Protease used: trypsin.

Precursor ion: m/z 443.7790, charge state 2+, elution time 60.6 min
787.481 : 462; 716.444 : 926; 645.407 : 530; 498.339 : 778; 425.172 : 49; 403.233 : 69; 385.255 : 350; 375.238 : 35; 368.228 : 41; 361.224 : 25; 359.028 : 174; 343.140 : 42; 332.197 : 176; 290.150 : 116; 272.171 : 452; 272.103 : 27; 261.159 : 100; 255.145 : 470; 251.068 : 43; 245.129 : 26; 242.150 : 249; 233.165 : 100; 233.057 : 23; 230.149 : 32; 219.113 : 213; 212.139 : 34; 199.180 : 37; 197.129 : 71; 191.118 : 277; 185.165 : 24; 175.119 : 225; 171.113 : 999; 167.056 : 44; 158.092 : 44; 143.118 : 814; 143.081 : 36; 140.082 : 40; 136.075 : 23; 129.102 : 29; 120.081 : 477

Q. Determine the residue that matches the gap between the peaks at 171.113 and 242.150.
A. The distance between the peaks is 71.037, which fits the residue mass of alanine (A), 71.037.

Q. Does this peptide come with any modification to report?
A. Modifications to report: none.

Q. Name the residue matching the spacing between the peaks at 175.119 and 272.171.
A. The observed gap, 97.052, agrees with the residue mass of proline (P), 97.053.

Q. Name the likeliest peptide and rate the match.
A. VAAFLIPR
Match confidence: 0.99

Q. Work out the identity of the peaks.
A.
- 175.119: y1
- 272.171: y2
- 385.255: y3
- 498.339: y4
- 645.407: y5
- 716.444: y6
- 787.481: y7
- 171.113: b2
- 242.150: b3
- 158.092: y1-NH3
- 255.145: y2-NH3
- 368.228: y3-NH3
- 143.118: a2
- 143.081: AA internal
- 191.118: AF-CO internal
- 219.113: AF internal
- 233.165: FL-CO internal
- 261.159: FL internal
- 290.150: AAF internal
- 332.197: AFL internal
- 403.233: AAFL internal
- 120.081: imm. F

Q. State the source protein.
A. PH domain-containing protein (PTSG_02497, F2U2D2, Salpingoeca rosetta), residues 345 to 352.